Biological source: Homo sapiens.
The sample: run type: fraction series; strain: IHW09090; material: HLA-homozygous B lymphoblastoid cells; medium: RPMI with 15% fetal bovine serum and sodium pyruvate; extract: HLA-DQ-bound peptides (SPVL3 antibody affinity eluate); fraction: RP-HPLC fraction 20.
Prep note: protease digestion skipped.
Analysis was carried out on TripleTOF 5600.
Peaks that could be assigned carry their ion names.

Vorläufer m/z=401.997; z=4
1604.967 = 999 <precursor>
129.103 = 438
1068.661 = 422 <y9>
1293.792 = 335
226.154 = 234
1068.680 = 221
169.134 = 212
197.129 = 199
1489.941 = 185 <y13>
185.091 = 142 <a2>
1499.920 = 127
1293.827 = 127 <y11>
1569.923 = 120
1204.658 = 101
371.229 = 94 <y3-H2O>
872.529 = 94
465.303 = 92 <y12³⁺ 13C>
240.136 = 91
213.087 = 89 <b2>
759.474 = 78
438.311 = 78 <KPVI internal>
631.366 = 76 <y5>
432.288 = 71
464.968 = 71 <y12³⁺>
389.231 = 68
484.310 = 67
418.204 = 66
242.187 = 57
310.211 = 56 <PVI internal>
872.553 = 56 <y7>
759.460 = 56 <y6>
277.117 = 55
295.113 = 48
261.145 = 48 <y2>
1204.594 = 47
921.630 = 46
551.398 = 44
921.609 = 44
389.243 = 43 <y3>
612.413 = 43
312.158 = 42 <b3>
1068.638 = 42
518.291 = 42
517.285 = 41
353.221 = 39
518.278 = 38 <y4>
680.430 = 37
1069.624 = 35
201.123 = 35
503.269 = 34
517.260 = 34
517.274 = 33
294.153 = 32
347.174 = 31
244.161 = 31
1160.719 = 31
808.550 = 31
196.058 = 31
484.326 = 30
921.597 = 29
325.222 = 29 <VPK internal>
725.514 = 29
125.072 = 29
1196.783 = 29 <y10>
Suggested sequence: DPVPKPVIKIEKIE
ID confidence: 0.99
Elemental formula: C75H129N17O21
Calculated monoisotopic mass: 1603.9549 Da
Explained intensity: 44%
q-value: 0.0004
From protein: CD48 antigen (CD48, P09326)
Position in protein: 129-142
Organism: Homo sapiens
Measured neutral mass: 1603.959 Da